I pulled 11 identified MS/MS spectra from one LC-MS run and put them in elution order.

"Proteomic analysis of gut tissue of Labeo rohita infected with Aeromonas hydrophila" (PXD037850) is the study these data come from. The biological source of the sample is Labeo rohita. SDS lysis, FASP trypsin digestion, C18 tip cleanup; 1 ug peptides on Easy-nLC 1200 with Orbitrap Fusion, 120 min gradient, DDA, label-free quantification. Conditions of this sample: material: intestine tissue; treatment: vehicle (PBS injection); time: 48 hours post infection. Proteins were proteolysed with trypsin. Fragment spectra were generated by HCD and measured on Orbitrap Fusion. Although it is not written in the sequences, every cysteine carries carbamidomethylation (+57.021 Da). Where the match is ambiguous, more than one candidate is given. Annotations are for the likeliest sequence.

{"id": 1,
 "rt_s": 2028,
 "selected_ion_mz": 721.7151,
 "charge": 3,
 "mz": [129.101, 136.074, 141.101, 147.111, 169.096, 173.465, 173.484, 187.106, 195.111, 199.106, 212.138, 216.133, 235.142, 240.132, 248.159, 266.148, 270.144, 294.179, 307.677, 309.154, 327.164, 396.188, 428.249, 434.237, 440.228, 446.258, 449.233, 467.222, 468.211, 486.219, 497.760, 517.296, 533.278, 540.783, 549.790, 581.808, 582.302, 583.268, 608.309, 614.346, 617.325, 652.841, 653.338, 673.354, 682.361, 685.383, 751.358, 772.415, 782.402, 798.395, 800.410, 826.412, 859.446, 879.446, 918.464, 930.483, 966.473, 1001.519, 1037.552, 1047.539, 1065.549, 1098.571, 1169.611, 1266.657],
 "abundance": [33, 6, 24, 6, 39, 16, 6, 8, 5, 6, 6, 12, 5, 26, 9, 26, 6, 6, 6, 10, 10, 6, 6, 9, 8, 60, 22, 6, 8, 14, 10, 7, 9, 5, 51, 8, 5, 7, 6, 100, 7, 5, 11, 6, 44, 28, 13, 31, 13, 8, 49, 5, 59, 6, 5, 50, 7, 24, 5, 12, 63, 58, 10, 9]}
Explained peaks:
- 147.111: y1 +K
- 248.159: y2 +T
- 446.258: y4 +PT
- 517.296: y5 +A
- 614.346: y6 +P
- 307.677: y6²⁺
- 685.383: y7 +A
- 772.415: y8 +S
- 859.446: y9 +S
- 930.483: y10 +A
- 1001.519: y11 +A
- 1098.571: y12 +P
- 549.790: y12²⁺
- 1169.611: y13 +A
- 1266.657: y14 +P
- 682.361: y15²⁺ +P
- 187.106: b2 +VS
- 800.410: b8
- 449.233: b9²⁺ +P
- 497.760: b10²⁺ +P
- 1065.549: b11 +A
- 533.278: b11²⁺
- 581.808: b12²⁺ +P
- 617.325: b13²⁺ +A
- 652.841: b14²⁺ +A
- 129.101: y1-H2O
- 428.249: y4-H2O
- 540.783: y12-H2O²⁺
- 673.354: y15-H2O²⁺
- 169.096: b2-H2O
- 782.402: b8-H2O
- 879.446: b9-H2O
- 440.228: b9-H2O²⁺
- 1047.539: b11-H2O
- 1037.552: a11
- 195.111: int PP
- 199.106: int PT
- 216.133: int SK
- 240.132: int APA
- 266.148: int PPA
- 270.144: int PTA
- 327.164: int PAAS
- 434.237: int PPAPA
- 486.219: int PTASE
- 583.268: int PTASEP
Best match: VSKPTASEPPAPAASSAPAPTTK
Assignment confidence: 99%
Close rivals: n/a
Formula: C94H155N25O33
Precursor error: +0.7 ppm
Bond coverage: 15 of 22
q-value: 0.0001

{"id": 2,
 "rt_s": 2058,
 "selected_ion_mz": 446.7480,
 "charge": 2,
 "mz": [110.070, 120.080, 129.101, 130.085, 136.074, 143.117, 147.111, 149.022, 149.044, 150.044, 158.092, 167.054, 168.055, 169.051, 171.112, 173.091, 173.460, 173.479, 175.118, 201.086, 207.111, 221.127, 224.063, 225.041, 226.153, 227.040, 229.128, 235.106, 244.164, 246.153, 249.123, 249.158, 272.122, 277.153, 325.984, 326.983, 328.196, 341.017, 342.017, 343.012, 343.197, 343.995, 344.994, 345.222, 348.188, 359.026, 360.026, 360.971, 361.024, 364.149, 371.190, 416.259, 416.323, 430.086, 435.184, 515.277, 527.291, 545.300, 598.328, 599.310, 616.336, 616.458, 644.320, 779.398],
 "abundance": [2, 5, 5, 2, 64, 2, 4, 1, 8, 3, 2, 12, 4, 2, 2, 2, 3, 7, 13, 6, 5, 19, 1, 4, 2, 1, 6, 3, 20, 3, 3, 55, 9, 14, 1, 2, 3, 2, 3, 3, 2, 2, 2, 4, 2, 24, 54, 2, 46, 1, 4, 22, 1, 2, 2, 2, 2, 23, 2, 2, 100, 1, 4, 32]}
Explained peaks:
- 175.118: y1 +R
- 246.153: y2 +A
- 345.222: y3 +V
- 416.259: y4 +A
- 545.300: y5 +E
- 616.336: y6 +A
- 779.398: y7 +Y
- 277.153: b2 +LY
- 348.188: b3 +A
- 158.092: y1-NH3
- 229.128: y2-NH3
- 328.196: y3-NH3
- 527.291: y5-H2O
- 598.328: y6-H2O
- 599.310: y6-NH3
- 249.158: a2
- 143.117: int AV-CO
- 171.112: int AV
- 173.091: int AE-CO
- 201.086: int AE
- 207.111: int YA-CO
- 235.106: int YA
- 272.122: int AEA
- 364.149: int YAE
- 371.190: int AEAV
- 435.184: int YAEA
- 136.074: Y immonium
Best match: LYAEAVAR
Assignment confidence: 99%
Close rivals: n/a
Formula: C40H65N11O12
Precursor error: +0.0 ppm
Bond coverage: 7 of 7
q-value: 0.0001

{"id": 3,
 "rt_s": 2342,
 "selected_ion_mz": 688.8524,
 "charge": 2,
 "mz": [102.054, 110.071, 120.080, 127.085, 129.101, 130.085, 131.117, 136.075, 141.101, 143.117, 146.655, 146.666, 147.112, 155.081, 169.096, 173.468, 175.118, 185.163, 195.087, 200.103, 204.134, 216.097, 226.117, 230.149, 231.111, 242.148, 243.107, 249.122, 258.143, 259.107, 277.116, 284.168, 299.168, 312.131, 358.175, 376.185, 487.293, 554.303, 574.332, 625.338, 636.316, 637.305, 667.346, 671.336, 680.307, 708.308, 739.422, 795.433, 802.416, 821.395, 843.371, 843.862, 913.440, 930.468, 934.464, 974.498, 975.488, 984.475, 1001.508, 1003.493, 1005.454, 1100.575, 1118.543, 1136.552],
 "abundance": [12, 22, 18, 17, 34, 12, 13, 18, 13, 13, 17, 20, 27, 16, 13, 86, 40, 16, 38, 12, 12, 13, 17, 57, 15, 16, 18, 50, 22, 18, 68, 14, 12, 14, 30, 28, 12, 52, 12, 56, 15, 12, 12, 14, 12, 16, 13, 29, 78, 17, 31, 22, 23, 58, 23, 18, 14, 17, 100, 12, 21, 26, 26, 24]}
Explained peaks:
- 175.118: y1 +R
- 487.293: y4 +AQI
- 574.332: y5 +S
- 802.416: y7 +NN
- 930.468: y8 +Q
- 1001.508: y9 +A
- 1100.575: y10 +V
- 277.116: b2 +EF
- 376.185: b3 +V
- 671.336: y6-NH3
- 913.440: y8-NH3
- 984.475: y9-NH3
- 259.107: b2-H2O
- 358.175: b3-H2O
- 102.054: a1
- 249.122: a2
- 299.168: int VAQ
- 120.080: F immonium
Best match: EFVAQNNSAQIR
Assignment confidence: 99%
Close rivals: n/a
Formula: C58H93N19O20
Precursor error: +4.2 ppm
Bond coverage: 7 of 11
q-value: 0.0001

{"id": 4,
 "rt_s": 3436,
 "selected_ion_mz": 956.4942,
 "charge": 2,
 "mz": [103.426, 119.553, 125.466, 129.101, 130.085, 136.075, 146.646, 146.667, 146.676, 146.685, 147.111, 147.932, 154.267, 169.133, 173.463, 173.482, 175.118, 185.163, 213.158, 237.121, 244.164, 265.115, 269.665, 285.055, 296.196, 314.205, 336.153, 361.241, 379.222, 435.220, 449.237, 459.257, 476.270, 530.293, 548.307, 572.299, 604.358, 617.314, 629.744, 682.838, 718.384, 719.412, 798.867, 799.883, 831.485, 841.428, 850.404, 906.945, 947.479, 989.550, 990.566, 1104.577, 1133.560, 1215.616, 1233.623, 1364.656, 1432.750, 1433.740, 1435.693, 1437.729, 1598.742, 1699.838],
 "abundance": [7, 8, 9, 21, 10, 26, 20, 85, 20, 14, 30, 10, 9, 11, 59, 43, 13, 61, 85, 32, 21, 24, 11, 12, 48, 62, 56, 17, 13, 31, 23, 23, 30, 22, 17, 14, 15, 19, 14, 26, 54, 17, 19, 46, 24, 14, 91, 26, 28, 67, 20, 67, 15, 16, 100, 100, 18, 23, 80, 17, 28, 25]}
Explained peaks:
- 147.111: y1 +K
- 361.241: y3 +TL
- 476.270: y4 +D
- 604.358: y5 +K
- 831.485: y7 +IN
- 989.550: y9 +SA
- 1104.577: y10 +D
- 1233.623: y11 +E
- 617.314: y11²⁺
- 1364.656: y12 +M
- 682.838: y12²⁺
- 1435.693: y13 +A
- 1598.742: y14 +Y
- 799.883: y14²⁺
- 850.404: y15²⁺ +T
- 906.945: y16²⁺ +L
- 213.158: b2 +VL
- 314.205: b3 +T
- 548.307: b5 +YA
- 129.101: y1-H2O
- 130.085: y1-NH3
- 1215.616: y11-H2O
- 296.196: b3-H2O
- 459.257: b4-H2O
- 530.293: b5-H2O
- 185.163: a2
- 947.479: precursor-H2O²⁺
- 237.121: int TY-CO
- 265.115: int TY
- 336.153: int TYA
- 449.237: int LTYA
- 136.075: Y immonium
Best match: VLTYAMEDSAINKDTLK
Assignment confidence: 99%
Close rivals: n/a
Formula: C83H138N20O29S
Precursor error: +4.1 ppm
Bond coverage: 13 of 16
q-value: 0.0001
Protein: Protein disulfide-isomerase (H4Q32_005533, A0ABQ8N100)

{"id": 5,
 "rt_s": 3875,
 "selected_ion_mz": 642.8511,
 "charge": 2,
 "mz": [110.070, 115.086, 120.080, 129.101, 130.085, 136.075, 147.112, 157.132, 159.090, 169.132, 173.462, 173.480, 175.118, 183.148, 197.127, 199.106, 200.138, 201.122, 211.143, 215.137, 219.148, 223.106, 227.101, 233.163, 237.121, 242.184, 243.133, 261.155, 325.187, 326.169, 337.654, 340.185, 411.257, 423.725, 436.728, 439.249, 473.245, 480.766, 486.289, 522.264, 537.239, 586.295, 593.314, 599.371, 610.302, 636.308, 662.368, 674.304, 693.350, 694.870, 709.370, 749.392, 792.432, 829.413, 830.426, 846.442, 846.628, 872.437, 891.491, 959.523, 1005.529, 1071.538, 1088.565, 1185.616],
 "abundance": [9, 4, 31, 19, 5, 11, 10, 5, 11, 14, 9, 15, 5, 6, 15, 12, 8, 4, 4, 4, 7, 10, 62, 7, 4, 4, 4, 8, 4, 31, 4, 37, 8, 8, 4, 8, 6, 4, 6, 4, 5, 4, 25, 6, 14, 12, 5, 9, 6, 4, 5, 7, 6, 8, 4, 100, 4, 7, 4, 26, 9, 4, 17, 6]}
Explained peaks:
- 147.112: y1 +K
- 261.155: y2 +N
- 522.264: y4 +NF
- 636.308: y5 +N
- 749.392: y6 +I
- 846.442: y7 +P
- 423.725: y7²⁺
- 959.523: y8 +L
- 1088.565: y9 +E
- 1185.616: y10 +P
- 593.314: y10²⁺
- 197.127: b2 +VP
- 326.169: b3 +E
- 439.249: b4 +L
- 129.101: y1-H2O
- 130.085: y1-NH3
- 829.413: y7-NH3
- 1071.538: y9-NH3
- 169.132: a2
- 411.257: a4
- 183.148: int LP-CO
- 199.106: int PE-CO
- 211.143: int LP
- 215.137: int EL-CO
- 227.101: int PE
- 243.133: int EL
- 325.187: int PIN
- 340.185: int PEL
- 586.295: int PINNF
- 120.080: F immonium
Best match: VPELPINNFNK
Assignment confidence: 99%
Close rivals: n/a
Formula: C59H93N15O17
Precursor error: +0.2 ppm
Bond coverage: 9 of 10
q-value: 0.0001

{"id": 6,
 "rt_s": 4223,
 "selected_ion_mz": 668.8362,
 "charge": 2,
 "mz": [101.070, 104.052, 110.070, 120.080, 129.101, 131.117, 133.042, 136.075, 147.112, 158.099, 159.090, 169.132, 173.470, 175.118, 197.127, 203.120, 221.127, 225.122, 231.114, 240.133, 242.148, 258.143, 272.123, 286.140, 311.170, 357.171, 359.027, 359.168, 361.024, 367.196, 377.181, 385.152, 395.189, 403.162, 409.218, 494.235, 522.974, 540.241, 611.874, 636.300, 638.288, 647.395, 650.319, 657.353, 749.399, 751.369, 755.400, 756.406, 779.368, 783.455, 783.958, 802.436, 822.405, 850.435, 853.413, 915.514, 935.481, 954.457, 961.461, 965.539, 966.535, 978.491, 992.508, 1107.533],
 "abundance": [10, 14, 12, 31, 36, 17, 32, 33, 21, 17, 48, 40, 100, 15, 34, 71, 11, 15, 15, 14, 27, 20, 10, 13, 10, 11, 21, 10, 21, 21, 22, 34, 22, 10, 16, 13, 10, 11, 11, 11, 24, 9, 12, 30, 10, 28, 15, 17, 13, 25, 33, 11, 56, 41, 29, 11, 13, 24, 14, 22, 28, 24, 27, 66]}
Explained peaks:
- 175.118: y1 +R
- 636.300: y5
- 850.435: y7 +TL
- 978.491: y8 +Q
- 359.168: b3 +TAW
- 961.461: y8-NH3
- 101.070: Q immonium
- 120.080: F immonium
- 159.090: W immonium
Best match: TAWQTLNEFAR
Assignment confidence: 90%
Close rivals: n/a
Formula: C60H89N17O18
Precursor error: +0.5 ppm
Bond coverage: 4 of 10
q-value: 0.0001
Protein: SEC23-interacting-like protein (ROHU_002337, A0A498P0P1)

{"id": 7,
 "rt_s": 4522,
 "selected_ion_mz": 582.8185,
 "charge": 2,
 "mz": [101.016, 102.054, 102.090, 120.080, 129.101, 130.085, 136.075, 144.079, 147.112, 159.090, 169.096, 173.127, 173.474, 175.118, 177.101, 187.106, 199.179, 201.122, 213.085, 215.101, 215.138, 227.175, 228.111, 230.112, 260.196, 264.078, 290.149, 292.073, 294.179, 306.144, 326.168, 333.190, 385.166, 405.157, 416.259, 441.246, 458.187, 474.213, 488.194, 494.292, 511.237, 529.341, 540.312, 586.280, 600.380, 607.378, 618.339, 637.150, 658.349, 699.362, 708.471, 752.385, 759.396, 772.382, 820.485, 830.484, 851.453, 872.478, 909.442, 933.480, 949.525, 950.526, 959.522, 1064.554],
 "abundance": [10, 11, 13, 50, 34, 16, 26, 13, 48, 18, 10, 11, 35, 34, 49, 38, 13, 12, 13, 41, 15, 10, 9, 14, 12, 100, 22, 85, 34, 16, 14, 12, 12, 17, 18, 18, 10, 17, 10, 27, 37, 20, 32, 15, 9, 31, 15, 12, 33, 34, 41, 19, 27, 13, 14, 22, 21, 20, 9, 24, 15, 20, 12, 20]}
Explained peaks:
- 175.118: y1 +R
- 752.385: y6
- 851.453: y7 +V
- 950.526: y8 +V
- 215.101: b2 +DV
- 187.106: a2
- 136.075: Y immonium
Best match: DVVVDLVSYR
Assignment confidence: 90%
Close rivals: n/a
Formula: C52H85N13O17
Precursor error: +3.3 ppm
Bond coverage: 4 of 9
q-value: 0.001

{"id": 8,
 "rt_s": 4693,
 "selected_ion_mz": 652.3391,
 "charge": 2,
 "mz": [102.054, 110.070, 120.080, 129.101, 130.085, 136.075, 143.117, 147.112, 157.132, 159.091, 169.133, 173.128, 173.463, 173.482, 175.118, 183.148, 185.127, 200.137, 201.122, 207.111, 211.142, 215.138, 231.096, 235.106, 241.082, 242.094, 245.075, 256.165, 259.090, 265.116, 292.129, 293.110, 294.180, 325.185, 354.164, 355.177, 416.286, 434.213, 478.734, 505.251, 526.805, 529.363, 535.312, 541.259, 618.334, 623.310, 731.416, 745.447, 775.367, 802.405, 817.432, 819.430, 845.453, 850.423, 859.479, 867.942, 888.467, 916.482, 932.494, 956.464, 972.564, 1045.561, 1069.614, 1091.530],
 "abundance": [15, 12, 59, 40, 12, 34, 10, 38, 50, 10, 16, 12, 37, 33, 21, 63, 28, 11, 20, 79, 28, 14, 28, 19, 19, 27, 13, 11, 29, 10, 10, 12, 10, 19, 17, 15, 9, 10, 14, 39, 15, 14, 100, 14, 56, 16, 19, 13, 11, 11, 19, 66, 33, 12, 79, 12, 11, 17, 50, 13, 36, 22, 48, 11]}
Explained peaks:
- 175.118: y1 +R
- 434.213: y3 +QM
- 505.251: y4 +A
- 618.334: y5 +L
- 731.416: y6 +I
- 845.453: y7 +N
- 932.494: y8 +S
- 1045.561: y9 +L
- 259.090: b2 +EE
- 241.082: b2-H2O
- 354.164: b3-H2O
- 102.054: a1
- 231.096: a2
Best match: EELSNILAQMR
Assignment confidence: 99%
Close rivals: n/a
Formula: C54H94N16O19S
Precursor error: +2.7 ppm
Bond coverage: 8 of 10
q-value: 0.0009
Protein: 60S ribosomal protein L36 (ROHU_007020, A0A498P165)
Likely interfering peptide: SFPLNTDLGVLK, charge 2, m/z 652.37; its peaks: y1 147.112, b2 235.106, y4 416.286, y5 529.363, y8 859.479, y9 972.564, y10 1069.614

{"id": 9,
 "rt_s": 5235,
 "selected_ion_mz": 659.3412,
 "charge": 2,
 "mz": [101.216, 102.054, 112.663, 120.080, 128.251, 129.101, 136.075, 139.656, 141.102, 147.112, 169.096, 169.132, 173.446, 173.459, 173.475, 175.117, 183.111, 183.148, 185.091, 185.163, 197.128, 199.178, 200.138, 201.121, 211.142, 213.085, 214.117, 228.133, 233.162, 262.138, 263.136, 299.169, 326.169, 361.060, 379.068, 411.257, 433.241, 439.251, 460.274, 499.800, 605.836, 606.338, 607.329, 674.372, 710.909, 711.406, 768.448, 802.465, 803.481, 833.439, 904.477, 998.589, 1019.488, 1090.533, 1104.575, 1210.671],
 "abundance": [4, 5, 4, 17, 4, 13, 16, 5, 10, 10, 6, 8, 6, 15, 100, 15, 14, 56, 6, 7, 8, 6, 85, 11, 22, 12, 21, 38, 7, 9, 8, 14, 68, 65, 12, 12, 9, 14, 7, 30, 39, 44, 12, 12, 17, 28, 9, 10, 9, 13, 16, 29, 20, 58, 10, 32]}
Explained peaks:
- 147.112: y1 +K
- 262.138: y2 +D
- 460.274: y4 +VV
- 833.439: y7 +MLE
- 904.477: y8 +A
- 1019.488: y9 +D
- 1090.533: y10 +A
- 228.133: b2 +NL
- 299.169: b3 +A
- 129.101: y1-H2O
- 200.138: a2
- 102.054: E immonium
Best match: NLADAMLEVVDK
Assignment confidence: 99%
Close rivals: n/a
Formula: C56H96N14O20S
Precursor error: +2.5 ppm
Bond coverage: 7 of 11
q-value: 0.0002

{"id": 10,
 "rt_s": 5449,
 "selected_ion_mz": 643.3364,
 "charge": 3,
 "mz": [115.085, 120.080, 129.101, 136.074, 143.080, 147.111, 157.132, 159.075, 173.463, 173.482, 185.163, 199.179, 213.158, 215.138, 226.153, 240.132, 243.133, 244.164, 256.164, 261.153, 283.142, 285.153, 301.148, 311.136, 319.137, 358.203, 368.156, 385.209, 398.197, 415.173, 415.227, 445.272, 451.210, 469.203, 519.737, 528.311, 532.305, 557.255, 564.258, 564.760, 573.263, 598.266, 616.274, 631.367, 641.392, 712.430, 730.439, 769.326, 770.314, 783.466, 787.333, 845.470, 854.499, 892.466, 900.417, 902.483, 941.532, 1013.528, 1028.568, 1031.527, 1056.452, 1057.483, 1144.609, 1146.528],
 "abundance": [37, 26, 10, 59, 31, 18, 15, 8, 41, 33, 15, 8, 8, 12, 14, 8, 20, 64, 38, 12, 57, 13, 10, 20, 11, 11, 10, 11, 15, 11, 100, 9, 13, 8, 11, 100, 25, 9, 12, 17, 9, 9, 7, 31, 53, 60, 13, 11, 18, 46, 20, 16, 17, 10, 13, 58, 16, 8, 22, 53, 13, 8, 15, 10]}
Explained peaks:
- 147.111: y1 +K
- 244.164: y2 +P
- 358.203: y3 +N
- 415.227: y4 +G
- 528.311: y5 +L
- 641.392: y6 +I
- 712.430: y7 +A
- 783.466: y8 +A
- 854.499: y9 +A
- 941.532: y10 +S
- 1028.568: y11 +S
- 311.136: b2 +YF
- 368.156: b3 +G
- 469.203: b4 +T
- 616.274: b5 +F
- 787.333: b7 +GN
- 900.417: b8 +L
- 129.101: y1-H2O
- 226.153: y2-H2O
- 398.197: y4-NH3
- 598.266: b5-H2O
- 769.326: b7-H2O
- 770.314: b7-NH3
- 283.142: a2
- 115.085: int AA-CO
- 143.080: int AA
- 159.075: int GT
- 256.164: int AAI
- 285.153: int GNL
- 301.148: int SAAA
- 319.137: int FGN
- 120.080: F immonium
- 136.074: Y immonium
Best match: YFGTFGNLSSAAAILGNPK
Assignment confidence: 99%
Close rivals: n/a
Formula: C89H134N22O26
Precursor error: +1.8 ppm
Bond coverage: 16 of 18
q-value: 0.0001
Protein: GATOR complex protein NPRL3 (ROHU_017592, A0A498NFT9)

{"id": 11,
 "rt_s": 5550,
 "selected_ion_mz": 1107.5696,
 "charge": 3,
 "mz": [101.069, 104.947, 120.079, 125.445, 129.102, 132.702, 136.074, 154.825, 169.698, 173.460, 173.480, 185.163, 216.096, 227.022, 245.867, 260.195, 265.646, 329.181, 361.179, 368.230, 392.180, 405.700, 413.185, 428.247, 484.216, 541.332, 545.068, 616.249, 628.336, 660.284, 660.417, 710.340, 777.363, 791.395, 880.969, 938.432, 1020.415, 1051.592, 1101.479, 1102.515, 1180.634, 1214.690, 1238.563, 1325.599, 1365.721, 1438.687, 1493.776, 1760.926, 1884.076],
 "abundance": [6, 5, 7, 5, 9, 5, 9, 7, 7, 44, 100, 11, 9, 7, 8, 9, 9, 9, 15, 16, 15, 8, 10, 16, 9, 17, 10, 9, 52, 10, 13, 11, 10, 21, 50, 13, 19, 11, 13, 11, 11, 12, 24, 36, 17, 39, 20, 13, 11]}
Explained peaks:
- 260.195: y2 +IK
- 660.417: y6
- 1051.592: y9 +YEV
- 1180.634: y10 +E
- 1365.721: y12 +GQ
- 1493.776: y14 +GA
- 1760.926: y17 +PGL
- 880.969: y17²⁺
- 428.247: b4
- 541.332: b5 +L
- 129.102: y1-H2O
- 1438.687: y27-NH3²⁺
- 185.163: a2
- 329.181: int TNL
- 616.249: int PSSQTD
- 101.069: Q immonium
- 120.079: F immonium
- 136.074: Y immonium
Best match: IVTNLPSSQTDFEQPGLGAGQEYEVTLSVIK
Assignment confidence: 90%
Close rivals: n/a
Formula: C147H234N36O51
Precursor error: +1.4 ppm
Bond coverage: 9 of 30
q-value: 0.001
Likely interfering peptide: DLYANTVLSGGTTMYPGIADR, charge 2, m/z 1108.04; its peaks: y3 361.179, b3 392.180, y6 628.336, y7 791.395, y13 1325.599